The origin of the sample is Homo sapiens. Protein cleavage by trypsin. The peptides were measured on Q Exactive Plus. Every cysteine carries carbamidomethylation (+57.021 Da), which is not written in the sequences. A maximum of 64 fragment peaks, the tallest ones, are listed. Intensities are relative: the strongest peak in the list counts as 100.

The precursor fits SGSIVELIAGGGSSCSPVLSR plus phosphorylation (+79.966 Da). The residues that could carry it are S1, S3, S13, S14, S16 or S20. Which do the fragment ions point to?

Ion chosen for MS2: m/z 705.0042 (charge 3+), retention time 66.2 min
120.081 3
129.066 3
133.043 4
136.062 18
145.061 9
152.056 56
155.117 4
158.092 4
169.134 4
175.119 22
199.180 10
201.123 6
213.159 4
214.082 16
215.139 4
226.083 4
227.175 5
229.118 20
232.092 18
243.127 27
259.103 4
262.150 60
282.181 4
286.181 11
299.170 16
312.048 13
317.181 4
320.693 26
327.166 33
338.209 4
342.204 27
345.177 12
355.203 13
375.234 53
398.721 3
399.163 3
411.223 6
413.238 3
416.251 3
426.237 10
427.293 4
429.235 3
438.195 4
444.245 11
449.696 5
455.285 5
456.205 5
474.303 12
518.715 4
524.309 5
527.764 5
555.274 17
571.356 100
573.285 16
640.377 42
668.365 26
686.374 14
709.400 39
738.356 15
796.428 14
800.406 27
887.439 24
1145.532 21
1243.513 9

ion(s): y7²⁺ at 449.696 and y6 at 738.356 | fits: S16 | does not fit: S14. Fits S16, not S13: y7²⁺ at 449.696 and y6 at 738.356. It is S16, and not S20, that fits y2 at 262.150, y3 at 375.234 and y5 at 571.356. SGSIVELIAGGGSSCS[Phospho]PVLSR, modified at S16.

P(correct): 99%
Annotation: 571.356 -> y5, 262.150 -> y2, 375.234 -> y3, 640.377 -> y6-H3PO4, 327.166 -> b4-H2O, 342.204 -> IVE internal, 800.406 -> y7-H3PO4, 668.365 -> b7-H2O, 320.693 -> y6-H3PO4²⁺, 887.439 -> y8-H3PO4, 175.119 -> y1, 1145.532 -> y12-H3PO4, 229.118 -> VE internal, 232.092 -> b3, 555.274 -> b6-H2O, 214.082 -> b3-H2O, 573.285 -> b6, 299.170 -> IAGG internal, 738.356 -> y6, 686.374 -> b7, 345.177 -> b4, 474.303 -> y4, 286.181 -> y5²⁺, 444.245 -> b5, 199.180 -> LI-CO internal, 426.237 -> b5-H2O, 145.061 -> b2, 1243.513 -> y12, 201.123 -> SI internal, 449.696 -> y7²⁺, 455.285 -> IVEL internal, 227.175 -> LI internal, 317.181 -> a4, 158.092 -> y1-NH3, 213.159 -> IV internal, 259.103 -> GGGS internal, 133.043 -> imm(C(cam)), 416.251 -> a5, 429.235 -> SIVE internal, 129.066 -> AG internal